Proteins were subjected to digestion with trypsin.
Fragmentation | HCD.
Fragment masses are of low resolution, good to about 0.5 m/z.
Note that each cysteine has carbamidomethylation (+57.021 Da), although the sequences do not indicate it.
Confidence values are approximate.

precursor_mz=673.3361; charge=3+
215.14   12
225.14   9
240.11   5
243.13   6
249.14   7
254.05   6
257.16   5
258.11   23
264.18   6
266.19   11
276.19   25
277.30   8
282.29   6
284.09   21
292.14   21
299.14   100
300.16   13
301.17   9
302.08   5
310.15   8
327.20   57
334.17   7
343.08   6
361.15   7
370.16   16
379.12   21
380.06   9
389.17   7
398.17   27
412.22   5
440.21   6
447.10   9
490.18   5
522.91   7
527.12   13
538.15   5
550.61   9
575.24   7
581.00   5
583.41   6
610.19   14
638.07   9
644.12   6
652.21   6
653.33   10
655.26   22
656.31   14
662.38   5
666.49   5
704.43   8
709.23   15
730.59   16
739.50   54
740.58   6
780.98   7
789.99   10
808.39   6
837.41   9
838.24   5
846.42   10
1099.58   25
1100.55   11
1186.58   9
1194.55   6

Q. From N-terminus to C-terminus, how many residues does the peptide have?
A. Peptide length = 17 residues.

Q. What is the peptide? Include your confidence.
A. YYLTPGHSPGHVVYYHK (0.99)

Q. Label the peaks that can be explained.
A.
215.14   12 ?
225.14   9 ?
240.11   5 ?
243.13   6 ?
249.14   7 ?
254.05   6 ?
257.16   5 ?
258.11   23 ?
264.18   6 ?
266.19   11 y2-H2O
276.19   25 ?
277.30   8 ?
282.29   6 ?
284.09   21 y2
292.14   21 ?
299.14   100 a2
300.16   13 ?
301.17   9 ?
302.08   5 ?
310.15   8 ?
327.20   57 b2
334.17   7 ?
343.08   6 ?
361.15   7 ?
370.16   16 ?
379.12   21 ?
380.06   9 ?
389.17   7 ?
398.17   27 ?
412.22   5 a3
440.21   6 b3
447.10   9 y3
490.18   5 ?
522.91   7 ?
527.12   13 y14^3
538.15   5 ?
550.61   9 y9^2
575.24   7 ?
581.00   5 ?
583.41   6 ?
610.19   14 y4
638.07   9 b5
644.12   6 ?
652.21   6 ?
653.33   10 y11-H2O^2
655.26   22 b12^2
656.31   14 ?
662.38   5 y11^2
666.49   5 ?
704.43   8 ?
709.23   15 y5
730.59   16 ?
739.50   54 y13^2
740.58   6 ?
780.98   7 y14-H2O^2
789.99   10 y14^2
808.39   6 y6
837.41   9 y15-H2O^2
838.24   5 ?
846.42   10 y15^2
1099.58   25 y9
1100.55   11 y9 isotope
1186.58   9 y10
1194.55   6 ?

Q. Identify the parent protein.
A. Probable metallo-hydrolase YybB (yybB, P37502), residues 133 to 149.

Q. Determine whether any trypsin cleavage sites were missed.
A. None were missed.